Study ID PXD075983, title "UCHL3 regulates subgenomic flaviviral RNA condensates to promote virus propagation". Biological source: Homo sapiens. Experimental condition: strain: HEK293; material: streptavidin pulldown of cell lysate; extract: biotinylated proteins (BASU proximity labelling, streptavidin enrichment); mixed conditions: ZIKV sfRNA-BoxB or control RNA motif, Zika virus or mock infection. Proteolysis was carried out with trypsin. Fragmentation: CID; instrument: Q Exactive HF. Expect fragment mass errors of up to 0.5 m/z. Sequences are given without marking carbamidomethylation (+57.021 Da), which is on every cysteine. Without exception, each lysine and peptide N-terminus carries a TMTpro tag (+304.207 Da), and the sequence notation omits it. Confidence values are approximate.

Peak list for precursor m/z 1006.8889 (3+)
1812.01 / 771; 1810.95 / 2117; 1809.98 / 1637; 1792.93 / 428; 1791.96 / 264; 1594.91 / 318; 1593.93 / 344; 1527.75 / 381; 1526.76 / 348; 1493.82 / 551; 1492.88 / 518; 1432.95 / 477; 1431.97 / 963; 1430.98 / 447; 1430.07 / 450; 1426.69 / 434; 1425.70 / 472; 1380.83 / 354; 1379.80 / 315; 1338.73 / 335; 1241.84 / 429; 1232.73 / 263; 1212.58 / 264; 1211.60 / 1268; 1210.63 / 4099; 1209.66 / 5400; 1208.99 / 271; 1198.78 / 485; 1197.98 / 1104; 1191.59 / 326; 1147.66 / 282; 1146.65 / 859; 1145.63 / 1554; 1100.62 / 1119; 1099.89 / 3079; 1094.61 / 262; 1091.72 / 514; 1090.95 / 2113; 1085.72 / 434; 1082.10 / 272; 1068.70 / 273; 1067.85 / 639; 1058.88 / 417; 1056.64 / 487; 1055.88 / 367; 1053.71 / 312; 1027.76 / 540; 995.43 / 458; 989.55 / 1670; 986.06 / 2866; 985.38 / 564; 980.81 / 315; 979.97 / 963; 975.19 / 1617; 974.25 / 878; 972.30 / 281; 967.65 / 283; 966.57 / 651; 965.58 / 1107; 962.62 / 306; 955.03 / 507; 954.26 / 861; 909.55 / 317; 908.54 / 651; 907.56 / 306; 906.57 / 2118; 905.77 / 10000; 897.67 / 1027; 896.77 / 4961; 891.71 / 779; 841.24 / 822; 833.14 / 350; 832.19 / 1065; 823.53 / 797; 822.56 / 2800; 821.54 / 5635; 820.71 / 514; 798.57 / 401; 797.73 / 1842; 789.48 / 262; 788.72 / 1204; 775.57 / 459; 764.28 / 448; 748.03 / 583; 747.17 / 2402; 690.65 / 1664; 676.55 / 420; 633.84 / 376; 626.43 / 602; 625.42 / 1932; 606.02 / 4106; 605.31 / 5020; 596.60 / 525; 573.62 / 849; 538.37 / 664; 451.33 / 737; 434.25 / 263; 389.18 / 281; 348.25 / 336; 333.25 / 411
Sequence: EKEVDGLLTSEPM[Oxidation]GSPVSSK, 0.99
Calculated monoisotopic mass: 3017.6413 Da; Matched intensity: 58%; Backbone bonds with an ion: 13 of 19; Protein: Ataxin-2-like protein (ATXN2L, Q8WWM7); Organism: Homo sapiens; Measured neutral mass: 3017.645 Da
Ion assignments: 434.25 b1; 451.33 y1; 538.37 y2; 605.31 y9++ or b5++; 625.42 y3; 626.43 y3 isotope; 633.84 b6++; 690.65 b7++; 747.17 b8++; 797.73 b9++; 821.54 y5; 822.56 y5 isotope; 832.19 b10-H2O++; 841.24 b10++; 896.77 b11-H2O++ or y15-H2O++; 905.77 b11++ or y15++; 908.54 y6; 909.55 y6 isotope; 954.26 b12++ or y16-H2O++; 965.58 y7; 966.57 y7 isotope; 1027.76 b13++; 1099.89 b15++; 1197.98 b17++; 1209.66 y9; 1210.63 y9 isotope; 1338.73 y10; 1379.80 b7; 1425.70 y11; 1426.69 y11 isotope; 1492.88 b8; 1493.82 b8 isotope; 1526.76 y12; 1527.75 y12 isotope; 1593.93 b9; 1594.91 b9 isotope; 1809.98 y15 or b11